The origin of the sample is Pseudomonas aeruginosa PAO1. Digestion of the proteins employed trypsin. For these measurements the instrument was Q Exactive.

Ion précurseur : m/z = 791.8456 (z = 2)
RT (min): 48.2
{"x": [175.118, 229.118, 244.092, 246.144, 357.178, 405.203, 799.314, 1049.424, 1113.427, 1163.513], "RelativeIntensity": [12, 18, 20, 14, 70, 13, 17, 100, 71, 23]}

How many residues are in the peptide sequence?
13 residues in total.

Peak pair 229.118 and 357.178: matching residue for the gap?
The gap amounts to 128.060; the matching residue is glutamine (Q) at residue mass 128.059.

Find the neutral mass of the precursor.
1581.677 Da, i.e. (m/z − 1.00728) × 2.

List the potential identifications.
LDQLGEQC(cam)SM(ox)TER 99%

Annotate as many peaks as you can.
1049.424: y9-CH4SO+ | 1113.427: y9+ | 357.178: b3+ | 244.092: internal DQ | 229.118: b2+ | 799.314: y6+ | 405.203: y3+ | 175.118: y1+

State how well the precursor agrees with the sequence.
The mass error is +0.2 ppm, as the calculated m/z is 791.8454.